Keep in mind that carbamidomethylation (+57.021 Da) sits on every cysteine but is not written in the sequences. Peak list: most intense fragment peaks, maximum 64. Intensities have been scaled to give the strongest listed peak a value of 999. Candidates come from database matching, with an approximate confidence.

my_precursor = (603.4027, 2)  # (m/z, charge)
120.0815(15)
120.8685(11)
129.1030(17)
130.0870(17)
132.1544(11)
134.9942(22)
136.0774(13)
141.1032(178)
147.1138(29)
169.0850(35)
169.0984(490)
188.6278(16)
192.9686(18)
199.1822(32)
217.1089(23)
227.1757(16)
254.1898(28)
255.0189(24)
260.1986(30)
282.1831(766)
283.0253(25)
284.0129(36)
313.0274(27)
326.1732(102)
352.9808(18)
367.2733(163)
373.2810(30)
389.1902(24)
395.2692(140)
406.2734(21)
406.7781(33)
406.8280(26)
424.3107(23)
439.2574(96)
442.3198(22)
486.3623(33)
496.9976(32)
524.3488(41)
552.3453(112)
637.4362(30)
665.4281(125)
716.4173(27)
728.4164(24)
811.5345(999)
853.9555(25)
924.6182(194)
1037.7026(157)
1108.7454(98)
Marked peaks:
y1-H2O: 129.10
y1-NH3: 130.09
a2: 141.10
y1: 147.11
b2: 169.10
internal LL-CO: 199.18
internal LL: 227.18
a3: 254.19
y2: 260.20
b3: 282.18
internal PLD: 326.17
a4: 367.27
y3: 373.28
b4: 395.27
y7²⁺: 406.27
internal LPLD: 439.26
internal PLDLL: 552.35
internal PLDLLL: 665.43
y7: 811.53
y8: 924.62
y9: 1037.70
y10: 1108.75
Top hit: PALLPLDLLLK
Confidence: confident, 99%
Competing matches: none in contention
PTMs: none
Calculated mass: 1204.7795 Da
Precursor error: +9.4 ppm
From protein: Serine/threonine-protein kinase Nek10 (NEK10, Q6ZWH5)
Residues: 956-966
Species: Homo sapiens
Measured neutral mass: 1204.791 Da

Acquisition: The specimen is from Homo sapiens. Protein digestion was performed with trypsin. Spectra were acquired by HCD fragmentation.